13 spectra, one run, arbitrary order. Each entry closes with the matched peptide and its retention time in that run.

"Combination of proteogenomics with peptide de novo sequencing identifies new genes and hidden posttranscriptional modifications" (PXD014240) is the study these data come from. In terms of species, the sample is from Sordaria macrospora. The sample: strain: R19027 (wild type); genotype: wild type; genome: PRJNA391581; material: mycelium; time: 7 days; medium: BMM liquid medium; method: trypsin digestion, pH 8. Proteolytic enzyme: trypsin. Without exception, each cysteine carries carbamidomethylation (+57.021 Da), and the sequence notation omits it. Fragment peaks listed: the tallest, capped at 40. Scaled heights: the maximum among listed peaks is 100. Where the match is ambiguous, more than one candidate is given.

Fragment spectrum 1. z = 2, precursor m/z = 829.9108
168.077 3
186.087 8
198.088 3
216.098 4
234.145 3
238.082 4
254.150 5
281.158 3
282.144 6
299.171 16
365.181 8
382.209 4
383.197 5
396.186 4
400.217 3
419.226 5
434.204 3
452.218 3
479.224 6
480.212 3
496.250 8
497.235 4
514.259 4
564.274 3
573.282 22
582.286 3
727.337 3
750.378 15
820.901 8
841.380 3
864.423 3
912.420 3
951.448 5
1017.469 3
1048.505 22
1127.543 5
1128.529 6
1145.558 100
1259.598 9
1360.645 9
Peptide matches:
#1 QGITNPPSNPAYNASK (very high)
Fragment matches: b2-H2O (168.077), b2 (186.087), internal TN-H2O (198.088), internal TN (216.098), y2 (234.145), b3-H2O (281.158), b3-NH3 (282.144), b3 (299.171), b4-H2O (382.209), b4-NH3 (383.197), internal NPPS (396.186), b4 (400.217), y4 (419.226), b5-H2O (496.250), b5-NH3 (497.235), b5 (514.259), y5-H2O (564.274), y11 2+ (573.282), y5 (582.286), y7 (750.378), parent-H2O 2+ (820.901), y8 (864.423), y9 (951.448), y10 (1048.505), y11-H2O (1127.543), y11-NH3 (1128.529), y11 (1145.558), y12 (1259.598), y13 (1360.645)
Retention time: 26.7 min

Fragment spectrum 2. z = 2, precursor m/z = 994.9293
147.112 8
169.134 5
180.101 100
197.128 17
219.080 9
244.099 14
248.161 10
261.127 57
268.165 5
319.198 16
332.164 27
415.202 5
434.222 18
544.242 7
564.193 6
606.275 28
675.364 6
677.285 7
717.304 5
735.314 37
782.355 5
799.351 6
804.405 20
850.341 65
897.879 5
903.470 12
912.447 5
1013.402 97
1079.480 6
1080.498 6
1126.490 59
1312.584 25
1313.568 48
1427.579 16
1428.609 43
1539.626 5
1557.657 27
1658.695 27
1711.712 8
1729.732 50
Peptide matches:
#1 LM[Oxidation]ATEDWLYDEGDDATK (very high)
Fragment matches: y1 (147.112), b2-CH4SO (197.128), internal M[Oxidation]A (219.080), y2 (248.161), b2 (261.127), b3-CH4SO (268.165), y3 (319.198), b3 (332.164), b4-H2O (415.202), y4 (434.222), b5-H2O (544.242), y6 (606.275), b6 (677.285), y7-H2O (717.304), y7 (735.314), y8 (850.341), b8-CH4SO (912.447), y9 (1013.402), y10 (1126.490), y11 (1312.584), y12 (1427.579), y13-NH3 (1539.626), y15-NH3 (1711.712)
Retention time: 61.6 min

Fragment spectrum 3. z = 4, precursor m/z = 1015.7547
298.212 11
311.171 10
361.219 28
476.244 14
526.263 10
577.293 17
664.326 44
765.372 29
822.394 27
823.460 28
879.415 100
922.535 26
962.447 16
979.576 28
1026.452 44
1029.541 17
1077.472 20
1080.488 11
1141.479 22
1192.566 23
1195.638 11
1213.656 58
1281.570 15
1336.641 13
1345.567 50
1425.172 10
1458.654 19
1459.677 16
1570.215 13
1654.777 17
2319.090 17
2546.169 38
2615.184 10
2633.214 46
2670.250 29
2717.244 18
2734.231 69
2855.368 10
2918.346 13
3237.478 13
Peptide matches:
#1 AILSGPAGGVVGYAITSYDENTRIPVIGFDM[Oxidation]GGTSTDVSR (very high)
Fragment matches: b3 (298.212), y3 (361.219), y4 (476.244), y5 (577.293), y6 (664.326), y7 (765.372), y8 (822.394), b10 (823.460), y9 (879.415), b11 (922.535), y10-CH4SO (962.447), y10 (1026.452), y11-CH4SO (1077.472), y11 (1141.479), b14-H2O (1195.638), b14 (1213.656), y13-CH4SO (1281.570), y13 (1345.567), y14 (1458.654), y16 (1654.777), y23 (2546.169), y24-H2O (2615.184), y24 (2633.214), y25-CH4SO (2670.250), y25-NH3 (2717.244), y25 (2734.231)
Retention time: 92.6 min

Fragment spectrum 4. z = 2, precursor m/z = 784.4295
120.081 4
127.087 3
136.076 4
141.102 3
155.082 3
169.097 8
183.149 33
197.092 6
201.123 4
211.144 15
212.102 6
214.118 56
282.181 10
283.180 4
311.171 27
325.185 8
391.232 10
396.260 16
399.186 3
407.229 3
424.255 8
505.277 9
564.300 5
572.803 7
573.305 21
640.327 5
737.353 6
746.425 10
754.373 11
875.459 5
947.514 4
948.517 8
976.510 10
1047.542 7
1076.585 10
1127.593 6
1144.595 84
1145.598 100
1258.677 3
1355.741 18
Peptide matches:
#1 VNPLPATEGALNPFK (very high)
Fragment matches: Imm-F (120.081), internal PA-CO (141.102), internal PA (169.097), internal PL-CO (183.149), b2-NH3 (197.092), internal PL (211.144), internal NP (212.102), b2 (214.118), internal LPA (282.181), a3 (283.180), b3 (311.171), internal NPL (325.185), y3 (391.232), a4 (396.260), internal PATE (399.186), b4-NH3 (407.229), b4 (424.255), y4 (505.277), y11 2+ (572.803), y7 (746.425), y8 (875.459), y9 (976.510), y10 (1047.542), y11 (1144.595), y11 13C (1145.598)
Retention time: 65.6 min

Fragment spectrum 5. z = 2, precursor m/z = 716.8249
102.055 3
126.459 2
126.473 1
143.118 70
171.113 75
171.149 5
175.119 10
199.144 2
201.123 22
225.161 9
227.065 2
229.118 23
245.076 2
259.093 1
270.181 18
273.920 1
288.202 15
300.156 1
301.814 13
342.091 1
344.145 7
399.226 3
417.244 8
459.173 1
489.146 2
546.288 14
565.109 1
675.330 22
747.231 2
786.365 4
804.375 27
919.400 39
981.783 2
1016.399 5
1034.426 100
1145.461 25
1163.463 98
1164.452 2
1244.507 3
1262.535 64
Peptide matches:
#1 AVVEDDEEEELR (very high)
Fragment matches: Imm-E (102.055), a2 (143.118), b2 (171.113), internal VV-CO (171.149), y1 (175.119), internal VV (199.144), internal VE-CO (201.123), internal ED-H2O (227.065), internal VE (229.118), internal ED (245.076), internal EE (259.093), b3 (270.181), y2 (288.202), internal VED (344.145), b4 (399.226), y3 (417.244), internal VEDD (459.173), internal EDDE (489.146), y4 (546.288), y5 (675.330), y6-H2O (786.365), y6 (804.375), y7 (919.400), b9 (1016.399), y8 (1034.426), b10 (1145.461), y9 (1163.463), y10 (1262.535)
Retention time: 27.9 min

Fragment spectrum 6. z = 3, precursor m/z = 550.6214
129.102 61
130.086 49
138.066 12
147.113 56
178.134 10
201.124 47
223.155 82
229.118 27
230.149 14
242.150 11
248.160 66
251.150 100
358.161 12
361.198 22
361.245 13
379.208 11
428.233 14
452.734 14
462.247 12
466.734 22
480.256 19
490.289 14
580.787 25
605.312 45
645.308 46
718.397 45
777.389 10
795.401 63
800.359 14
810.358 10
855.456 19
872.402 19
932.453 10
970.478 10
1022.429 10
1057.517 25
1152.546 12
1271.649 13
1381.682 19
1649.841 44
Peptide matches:
#1 HLQTLSDHIDEITK (very high)
Fragment matches: y1-H2O (129.102), y1-NH3 (130.086), y1 (147.113), internal LS (201.124), a2 (223.155), internal ID (229.118), y2-H2O (230.149), internal LQ (242.150), y2 (248.160), b2 (251.150), internal IDE (358.161), b3-H2O (361.198), y3 (361.245), b3 (379.208), y7 2+ (428.233), b4-H2O (462.247), b8 2+ (466.734), b4 (480.256), y4 (490.289), b10 2+ (580.787), y5 (605.312), b11 2+ (645.308), y6 (718.397), b7-H2O (777.389), b7 (795.401), y7 (855.456), b8 (932.453), y8 (970.478), y9 (1057.517), y11 (1271.649), y12-H2O (1381.682), parent (1649.841)
Retention time: 35.7 min

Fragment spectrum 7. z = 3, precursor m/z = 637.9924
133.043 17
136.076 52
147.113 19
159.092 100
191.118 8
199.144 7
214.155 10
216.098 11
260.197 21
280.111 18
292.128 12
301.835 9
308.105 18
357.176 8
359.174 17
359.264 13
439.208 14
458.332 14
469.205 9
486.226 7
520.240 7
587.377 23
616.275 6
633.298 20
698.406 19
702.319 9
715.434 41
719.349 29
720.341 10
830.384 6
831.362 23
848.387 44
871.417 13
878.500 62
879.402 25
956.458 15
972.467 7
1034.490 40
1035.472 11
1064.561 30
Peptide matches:
#1 KNENFSQWYQEVVLK (very high)
Fragment matches: Imm-Y (136.076), y1 (147.113), Imm-W (159.092), internal VV (199.144), internal SQ (216.098), y2 (260.197), internal YQ (292.128), internal QEV (357.176), y3 (359.264), y4 (458.332), b4-NH3 (469.205), b4 (486.226), internal YQEV (520.240), y5 (587.377), b5-NH3 (616.275), b5 (633.298), y6-NH3 (698.406), b6-H2O (702.319), y6 (715.434), b7-H2O (830.384), b7-NH3 (831.362), b7 (848.387), y7 (878.500)
Retention time: 60.2 min

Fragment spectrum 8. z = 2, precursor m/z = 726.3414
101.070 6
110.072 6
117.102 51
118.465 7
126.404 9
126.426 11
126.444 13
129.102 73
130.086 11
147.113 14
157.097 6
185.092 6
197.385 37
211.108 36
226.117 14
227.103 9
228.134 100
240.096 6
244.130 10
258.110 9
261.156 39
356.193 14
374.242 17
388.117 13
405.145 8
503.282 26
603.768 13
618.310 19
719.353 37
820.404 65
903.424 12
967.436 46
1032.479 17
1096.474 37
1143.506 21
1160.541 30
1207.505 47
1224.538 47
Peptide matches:
#1 VQQEM[Oxidation]TTDELNK (very high)
Fragment matches: Imm-Q (101.070), y1-H2O (129.102), y1-NH3 (130.086), y1 (147.113), b2-NH3 (211.108), b2 (228.134), internal QE-H2O (240.096), y2-NH3 (244.130), internal QE (258.110), y2 (261.156), b3 (356.193), y3 (374.242), internal QEM[Oxidation] (405.145), y4 (503.282), y10-H2O 2+ (603.768), y5 (618.310), y6 (719.353), y7 (820.404), y8 (967.436), y9-CH4SO (1032.479), y9 (1096.474), y10-CH4SO (1160.541), y10-NH3 (1207.505), y10 (1224.538)
Retention time: 10.6 min

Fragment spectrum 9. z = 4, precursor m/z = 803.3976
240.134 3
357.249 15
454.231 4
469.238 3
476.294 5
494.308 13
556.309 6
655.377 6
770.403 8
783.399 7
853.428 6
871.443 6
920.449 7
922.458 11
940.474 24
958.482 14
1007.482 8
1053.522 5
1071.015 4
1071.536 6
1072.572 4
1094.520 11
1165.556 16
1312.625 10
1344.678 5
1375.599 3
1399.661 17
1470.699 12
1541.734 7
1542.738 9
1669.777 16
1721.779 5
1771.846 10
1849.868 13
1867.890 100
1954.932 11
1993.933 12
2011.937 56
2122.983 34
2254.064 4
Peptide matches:
#1 TSKPAAVDTSLQGSPTGAAASFASSHSSDHPLK (very high)
Fragment matches: internal PAA (240.134), y3 (357.249), internal PAAVD (454.231), internal PTGAAA (469.238), y4-H2O (476.294), y4 (494.308), b6 (556.309), b7 (655.377), b8 (770.403), y7 (783.399), b9 (871.443), y8 (920.449), b10-H2O (940.474), b10 (958.482), y9 (1007.482), y10 (1094.520), y11 (1165.556), y12 (1312.625), y13 (1399.661), y14 (1470.699), y15 (1541.734), y15 13C (1542.738), y17 (1669.777), y19-H2O (1849.868), y19 (1867.890), y20 (1954.932), y21-H2O (1993.933), y21 (2011.937), y22-NH3 (2122.983)
Retention time: 37.6 min

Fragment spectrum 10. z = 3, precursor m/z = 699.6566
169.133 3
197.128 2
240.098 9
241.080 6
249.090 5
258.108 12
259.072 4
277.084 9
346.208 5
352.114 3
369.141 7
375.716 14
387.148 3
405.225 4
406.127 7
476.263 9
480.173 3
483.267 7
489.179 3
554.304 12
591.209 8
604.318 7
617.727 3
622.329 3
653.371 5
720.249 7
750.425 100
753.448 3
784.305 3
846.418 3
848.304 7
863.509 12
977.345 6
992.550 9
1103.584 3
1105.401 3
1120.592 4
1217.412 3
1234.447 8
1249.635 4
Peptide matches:
#1 M[Oxidation]EEGQEQEQEIPVAHAQK (very high)
Fragment matches: internal PV-CO (169.133), internal PV (197.128), internal QE-H2O (240.098), a2 (249.090), internal QE (258.108), b2-H2O (259.072), b2 (277.084), y3 (346.208), internal EQE-H2O (369.141), y7 2+ (375.716), internal EQE (387.148), internal PVAH (405.225), b3 (406.127), internal PVAHA (476.263), y4 (483.267), y5 (554.304), b5 (591.209), internal PVAHAQ (604.318), y6 (653.371), b6 (720.249), y7 (750.425), b7-CH4SO (784.305), y15 2+ (846.418), b7 (848.304), y8 (863.509), b8 (977.345), y9 (992.550), y10-NH3 (1103.584), b9 (1105.401), b10-NH3 (1217.412), b10 (1234.447), y11 (1249.635)
Retention time: 21.0 min

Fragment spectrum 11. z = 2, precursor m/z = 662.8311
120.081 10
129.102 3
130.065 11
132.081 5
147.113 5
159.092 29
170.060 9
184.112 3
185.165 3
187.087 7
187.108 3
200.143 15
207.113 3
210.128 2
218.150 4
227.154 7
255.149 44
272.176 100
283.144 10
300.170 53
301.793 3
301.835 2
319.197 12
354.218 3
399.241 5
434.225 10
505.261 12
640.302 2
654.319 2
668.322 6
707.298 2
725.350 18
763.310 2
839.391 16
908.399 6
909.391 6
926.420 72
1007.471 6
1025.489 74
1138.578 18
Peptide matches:
#1 WLVSNGYADTAK (very high)
Fragment matches: y1-H2O (129.102), y1 (147.113), Imm-W (159.092), internal VS (187.108), y2 (218.150), a2 (272.176), b2 (300.170), y3 (319.197), b3 (399.241), y4 (434.225), y5 (505.261), b6-NH3 (640.302), parent-NH3 2+ (654.319), y6 (668.322), y7 (725.350), y8 (839.391), y9-NH3 (909.391), y9 (926.420), y10-H2O (1007.471), y10 (1025.489), y11 (1138.578)
Retention time: 40.4 min

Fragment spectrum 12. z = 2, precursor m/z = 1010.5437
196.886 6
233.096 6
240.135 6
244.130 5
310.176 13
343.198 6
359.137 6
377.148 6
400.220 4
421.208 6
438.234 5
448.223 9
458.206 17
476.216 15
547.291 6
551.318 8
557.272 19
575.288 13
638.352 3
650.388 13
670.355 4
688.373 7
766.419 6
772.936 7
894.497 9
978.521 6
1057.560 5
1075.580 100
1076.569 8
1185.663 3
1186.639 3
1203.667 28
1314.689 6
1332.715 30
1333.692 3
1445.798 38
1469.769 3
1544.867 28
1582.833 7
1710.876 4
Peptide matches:
#1 TMSGVVIEKPGGVDVLQYK (very high)
Fragment matches: b2 (233.096), internal SGV (244.130), y2 (310.176), internal SGVV (343.198), b4-H2O (359.137), b4 (377.148), y3-NH3 (421.208), y3 (438.234), a5 (448.223), b5-H2O (458.206), b5 (476.216), a6 (547.291), y4 (551.318), b6-H2O (557.272), b6 (575.288), y5 (650.388), b7-H2O (670.355), b7 (688.373), y14 2+ (772.936), y17 2+ (894.497), y9 (978.521), y10-H2O (1057.560), y10 (1075.580), y11-H2O (1185.663), y11-NH3 (1186.639), y11 (1203.667), y12-H2O (1314.689), y12 (1332.715), y13 (1445.798), b15 (1469.769), y14 (1544.867), b16 (1582.833)
Retention time: 55.1 min

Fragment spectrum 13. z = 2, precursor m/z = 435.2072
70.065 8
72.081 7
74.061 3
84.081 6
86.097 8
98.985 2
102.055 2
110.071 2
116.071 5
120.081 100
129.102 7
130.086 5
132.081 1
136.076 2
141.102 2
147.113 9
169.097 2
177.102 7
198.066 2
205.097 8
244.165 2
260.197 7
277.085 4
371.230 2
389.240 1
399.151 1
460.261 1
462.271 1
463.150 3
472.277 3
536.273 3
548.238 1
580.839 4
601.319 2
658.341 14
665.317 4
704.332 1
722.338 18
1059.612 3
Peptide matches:
#1 FGEM[Oxidation]EIK (very high)
Fragment matches: Imm-K-NH3 (84.081), Imm-L/I (86.097), Imm-E (102.055), Imm-F (120.081), y1-H2O (129.102), y1-NH3 (130.086), y1 (147.113), a2 (177.102), b2 (205.097), y2 (260.197), internal EM[Oxidation] (277.085), y3-H2O (371.230), y3 (389.240), internal GEM[Oxidation]E (463.150), y4-CH4SO (472.277), y4 (536.273), y5-CH4SO (601.319), y6-CH4SO (658.341), y5 (665.317), y6-H2O (704.332), y6 (722.338)
Retention time: 15.0 min